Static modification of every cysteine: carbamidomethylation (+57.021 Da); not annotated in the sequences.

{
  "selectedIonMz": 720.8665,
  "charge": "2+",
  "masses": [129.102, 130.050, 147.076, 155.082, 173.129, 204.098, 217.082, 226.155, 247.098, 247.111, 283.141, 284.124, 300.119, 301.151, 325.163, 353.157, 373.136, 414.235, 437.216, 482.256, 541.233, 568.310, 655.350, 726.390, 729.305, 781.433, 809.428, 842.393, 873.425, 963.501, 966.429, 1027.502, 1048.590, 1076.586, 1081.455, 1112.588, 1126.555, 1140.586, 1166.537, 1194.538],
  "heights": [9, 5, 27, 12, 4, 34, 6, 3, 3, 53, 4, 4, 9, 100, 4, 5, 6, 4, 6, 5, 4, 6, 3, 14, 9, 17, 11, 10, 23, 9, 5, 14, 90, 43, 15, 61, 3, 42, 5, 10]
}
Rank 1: VRTPSGGAM[+15.9949]PGLPGQ
P(correct): 99%
Alternative assignments: none close
Modified residues: oxidation on M9
Molecular formula: C60H101N19O20S
Calculated mass: 1439.7191 Da
Precursor mass error: -0.5 ppm
Intensity explained: 60%
Cleavages seen: 7 of 14
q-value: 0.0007
Protein match: T-complex protein 1 subunit eta (cct-7, Q9TZS5)
Protein positions: 521-535
Precursor neutral mass: 1439.718 Da
Cleavage: one end was not made by the enzyme
Annotation:
  130.050 y1-17
  147.076 y1
  155.082 internal-PG
  204.098 y2
  283.141 y3-18
  284.124 y3-17
  301.151 y3
  414.235 y4
  437.216 b9^2
  568.310 y6
  655.350 b7
  726.390 b8
  809.428 b9-64
  873.425 b9
  963.501 b11-64
  1027.502 b11
  1076.586 b12-64
  1112.588 a12
  1140.586 b12

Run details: Organism of origin: Caenorhabditis elegans. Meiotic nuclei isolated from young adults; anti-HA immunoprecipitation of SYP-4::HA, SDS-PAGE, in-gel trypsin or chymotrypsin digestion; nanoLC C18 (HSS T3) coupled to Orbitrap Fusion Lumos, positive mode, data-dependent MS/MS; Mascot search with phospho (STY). Experimental condition: strain: syp-4::ha(ie29); gfp::cosa-1(meIs8); genotype: HA-tagged SYP-4, GFP-tagged COSA-1; material: meiotic nuclei from germline; time: young adult (48 hours after L1); medium: peptone-enriched nematode growth medium with E. coli OP50; treatment: bait: anti-HA antibody (SYP-4::HA); extract: anti-HA immunoprecipitation, in-gel digestion. For digestion, chymotrypsin was used.